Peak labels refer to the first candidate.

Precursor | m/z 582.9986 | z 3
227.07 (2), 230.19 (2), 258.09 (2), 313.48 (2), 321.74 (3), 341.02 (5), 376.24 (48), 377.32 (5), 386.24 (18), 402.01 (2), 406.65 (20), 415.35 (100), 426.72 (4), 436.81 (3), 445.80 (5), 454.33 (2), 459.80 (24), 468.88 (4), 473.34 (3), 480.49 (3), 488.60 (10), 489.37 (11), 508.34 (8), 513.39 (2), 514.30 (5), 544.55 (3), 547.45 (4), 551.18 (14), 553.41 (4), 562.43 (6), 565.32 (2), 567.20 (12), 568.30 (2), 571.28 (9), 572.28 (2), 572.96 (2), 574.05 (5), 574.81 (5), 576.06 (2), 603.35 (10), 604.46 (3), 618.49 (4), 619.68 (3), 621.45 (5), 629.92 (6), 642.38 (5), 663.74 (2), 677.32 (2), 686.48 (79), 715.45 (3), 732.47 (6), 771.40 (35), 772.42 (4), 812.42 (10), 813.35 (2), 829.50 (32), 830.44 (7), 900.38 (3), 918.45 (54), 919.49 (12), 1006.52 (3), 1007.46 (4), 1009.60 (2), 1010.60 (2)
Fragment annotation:
y1: 376.24
b5^2: 386.24
y5-17^2 or y5-18^2: 406.65
y5^2: 415.35
b6^2: 459.80
y6^2: 488.60
y2: 489.37
b7^2: 508.34
b3: 514.30
y7^2: 553.41
y3: 603.35
y3 iso1: 604.46
b9^2: 629.92
b4: 642.38
b10^2: 686.48
y4-17: 715.45
y4: 732.47
b5: 771.40
b5 iso1: 772.42
y5-17: 812.42
y5-17 iso1: 813.35
y5: 829.50
y5 iso1: 830.44
b6: 918.45
b6 iso1: 919.49
Rank 1: [TMT6plex]-NGIQEFPENIK[TMT6plex]
Probability correct: 0.99
Formula: C73[13C]8H129N17[15N]2O23
Calculated monoisotopic mass: 1745.9718 Da
Share of listed intensity explained: 78%
Cleavages seen: 8 of 10
Protein match: Erbin (ERBIN, Q96RT1)
Organism: Homo sapiens
Residues the ladder does not order: N1-I3

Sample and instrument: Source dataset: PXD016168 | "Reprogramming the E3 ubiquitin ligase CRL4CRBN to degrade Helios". Sample: Homo sapiens. Recorded for this sample: run type: fraction series; strain: Jurkat; material: cells; health: T-cell acute lymphoblastic leukemia cell line; time: 4 hours; tmt channels: vehicle (DMSO) x3, ALV1 1 µM, ALV2 1 µM; fraction: 4. The protein sample was treated with trypsin for digestion. The measurements used Orbitrap Fusion Lumos as the mass spectrometer and CID for fragmentation. Fragment m/z values are accurate only to about 0.5.